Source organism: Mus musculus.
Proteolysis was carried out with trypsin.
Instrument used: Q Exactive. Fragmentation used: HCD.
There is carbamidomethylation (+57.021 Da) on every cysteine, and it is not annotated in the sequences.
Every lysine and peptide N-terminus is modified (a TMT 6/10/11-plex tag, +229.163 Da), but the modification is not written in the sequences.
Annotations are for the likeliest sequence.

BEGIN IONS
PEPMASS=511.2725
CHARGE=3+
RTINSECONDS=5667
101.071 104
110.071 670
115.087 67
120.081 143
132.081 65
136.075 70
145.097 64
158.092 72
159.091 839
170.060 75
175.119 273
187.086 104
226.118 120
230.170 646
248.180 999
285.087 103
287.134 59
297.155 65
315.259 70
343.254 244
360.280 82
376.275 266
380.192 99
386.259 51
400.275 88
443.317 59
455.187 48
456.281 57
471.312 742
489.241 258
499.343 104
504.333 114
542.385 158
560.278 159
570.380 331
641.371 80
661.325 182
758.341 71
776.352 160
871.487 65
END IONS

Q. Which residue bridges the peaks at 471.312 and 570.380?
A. Gap of 99.068 observed, consistent with residue mass 99.068 for valine (V).

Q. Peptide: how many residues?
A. Its length is 11 residues.

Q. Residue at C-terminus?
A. Arginine [R].

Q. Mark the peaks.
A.
175.119,y1 +R
489.241,y4 +GQE
560.278,y5 +A
661.325,y6 +T
776.352,y7 +D
343.254,b1 +L
471.312,b2 +Q
570.380,b3 +V
871.487,b5 +WD
158.092,y1-NH3
287.134,y2-NH3
758.341,y7-H2O
315.259,a1
443.317,a2
542.385,a3
101.071,imm Q
159.091,imm W
230.170,cleaved tag

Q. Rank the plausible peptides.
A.
* LQVWDTAGQER (very strong, 99%)

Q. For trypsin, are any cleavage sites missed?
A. Missed cleavages: none.